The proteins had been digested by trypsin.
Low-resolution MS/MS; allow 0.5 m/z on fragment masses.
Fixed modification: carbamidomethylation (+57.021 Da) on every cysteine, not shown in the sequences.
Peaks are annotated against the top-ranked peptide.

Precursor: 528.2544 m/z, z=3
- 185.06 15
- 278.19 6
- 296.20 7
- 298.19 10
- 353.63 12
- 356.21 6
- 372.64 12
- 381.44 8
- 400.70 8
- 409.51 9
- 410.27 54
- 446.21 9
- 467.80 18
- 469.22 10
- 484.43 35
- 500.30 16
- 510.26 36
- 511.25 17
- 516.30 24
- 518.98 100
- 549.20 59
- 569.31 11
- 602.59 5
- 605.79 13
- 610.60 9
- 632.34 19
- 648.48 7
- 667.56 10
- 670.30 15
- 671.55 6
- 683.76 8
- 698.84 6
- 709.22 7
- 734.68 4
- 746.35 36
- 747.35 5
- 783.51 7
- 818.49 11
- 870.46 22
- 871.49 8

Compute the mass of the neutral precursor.
Using (m/z − 1.00728) × 3, the mass is 1581.741 Da.

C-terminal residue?
Arginine, written R.

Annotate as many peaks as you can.
185.06 = y1 +R(+10.01) | 356.21 = y3 +NG | 569.31 = y5 +VN | 353.63 = y6(2+) +H | 410.27 = y7(2+) +I | 467.80 = y8(2+) +D | 549.20 = y9(2+) +Y | 670.30 = y11(2+) +EI | 671.55 = b11(2+) | 469.22 = b4-NH3 | 632.34 = b5-NH3 | 746.35 = b6-H2O | 747.35 = b6-H2O isotope

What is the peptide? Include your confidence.
QDEIYDIHVNNGR(+10.01)
Confidence in the match: confident

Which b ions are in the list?
b11.

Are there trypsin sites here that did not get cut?
No.

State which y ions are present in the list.
y1, y3, y5, y6, y7, y8, y9 and y11.